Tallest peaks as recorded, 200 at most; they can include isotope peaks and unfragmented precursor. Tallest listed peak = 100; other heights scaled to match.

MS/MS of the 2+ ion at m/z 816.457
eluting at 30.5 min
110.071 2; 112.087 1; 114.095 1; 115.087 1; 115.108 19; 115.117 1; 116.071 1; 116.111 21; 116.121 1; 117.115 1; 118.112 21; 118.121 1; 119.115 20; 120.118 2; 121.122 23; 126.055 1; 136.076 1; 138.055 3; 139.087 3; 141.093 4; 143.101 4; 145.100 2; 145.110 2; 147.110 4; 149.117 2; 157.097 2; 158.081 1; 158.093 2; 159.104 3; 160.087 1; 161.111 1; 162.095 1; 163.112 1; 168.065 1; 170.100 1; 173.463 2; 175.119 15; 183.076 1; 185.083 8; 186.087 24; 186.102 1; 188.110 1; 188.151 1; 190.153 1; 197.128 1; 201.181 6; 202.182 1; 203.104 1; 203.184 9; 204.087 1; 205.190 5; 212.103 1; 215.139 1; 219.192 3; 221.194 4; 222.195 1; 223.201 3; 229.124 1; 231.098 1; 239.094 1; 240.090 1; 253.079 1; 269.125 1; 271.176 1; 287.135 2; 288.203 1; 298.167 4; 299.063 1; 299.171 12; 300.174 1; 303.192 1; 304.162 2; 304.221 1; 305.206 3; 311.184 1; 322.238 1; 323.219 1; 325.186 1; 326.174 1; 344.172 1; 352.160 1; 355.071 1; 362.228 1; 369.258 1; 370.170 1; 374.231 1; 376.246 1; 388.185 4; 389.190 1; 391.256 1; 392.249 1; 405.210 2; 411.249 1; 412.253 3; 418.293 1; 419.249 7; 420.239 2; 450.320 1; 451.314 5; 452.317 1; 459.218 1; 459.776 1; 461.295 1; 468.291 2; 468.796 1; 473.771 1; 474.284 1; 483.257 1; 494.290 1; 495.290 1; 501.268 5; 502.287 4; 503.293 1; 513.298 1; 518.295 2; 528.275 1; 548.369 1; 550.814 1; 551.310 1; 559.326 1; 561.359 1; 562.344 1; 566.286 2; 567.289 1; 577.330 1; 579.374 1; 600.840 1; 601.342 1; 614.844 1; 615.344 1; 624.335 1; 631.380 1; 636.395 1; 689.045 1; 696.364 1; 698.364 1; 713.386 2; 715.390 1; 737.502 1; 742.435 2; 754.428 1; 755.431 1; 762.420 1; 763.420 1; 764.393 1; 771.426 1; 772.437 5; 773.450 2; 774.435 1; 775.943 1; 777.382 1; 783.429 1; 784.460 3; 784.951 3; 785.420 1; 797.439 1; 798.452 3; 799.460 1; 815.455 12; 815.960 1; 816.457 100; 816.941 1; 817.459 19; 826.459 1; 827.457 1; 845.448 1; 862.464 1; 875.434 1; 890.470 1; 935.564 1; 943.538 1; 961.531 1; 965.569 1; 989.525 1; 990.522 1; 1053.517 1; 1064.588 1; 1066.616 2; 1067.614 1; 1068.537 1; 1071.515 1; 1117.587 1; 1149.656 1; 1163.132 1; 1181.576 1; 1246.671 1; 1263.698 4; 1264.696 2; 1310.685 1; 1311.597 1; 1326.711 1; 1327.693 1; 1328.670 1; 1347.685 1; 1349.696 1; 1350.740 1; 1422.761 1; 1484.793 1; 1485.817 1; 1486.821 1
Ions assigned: y1 +K[iTRAQ8plex] 451.31; y2 +Q 579.37; y3 +Y 742.44; y6 +PNL 1066.62; b1 +[iTRAQ8plex]-N 419.25; b2 +M[Oxidation] 566.29; b4 +PN 777.38; b5 +L 890.47; b6 +Y 1053.52; b7 +Q 1181.58; y2-H2O 561.36; y2-NH3 562.34; b2-CH4SO 502.29; b4-CH4SO 713.39; b6-CH4SO 989.53; b7-CH4SO 1117.59; a1 391.26; a5 862.46; imm. Y 136.08; tag reporter 115.11; tag reporter 115.12; tag reporter 116.11; tag reporter 116.12; tag reporter 117.12; tag reporter 118.11; tag reporter 118.12; tag reporter 119.12; tag reporter 120.12; tag reporter 121.12; y1 M+1 452.32; b2-CH4SO M+1 503.29; b2 M+1 567.29; b6-CH4SO M+1 990.52; y6 M+1 1067.61
Assignment: [iTRAQ8plex]-NM[Oxidation]PNLYQK[iTRAQ8plex]
ID confidence: moderate

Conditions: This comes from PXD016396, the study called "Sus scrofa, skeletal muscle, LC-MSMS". The sample was sourced from Sus scrofa domesticus. Sample conditions: run type: fraction series; strain: Duroc x Landrace x Large White crossbred; material: longissimus dorsi skeletal muscle; multiplexed diets: control (1.31% lysine), lysine deficiency (0.83% lysine), lysine rescue, pooled reference; fraction: 14. Protease: trypsin. Run on Orbitrap Fusion, fragmented with HCD.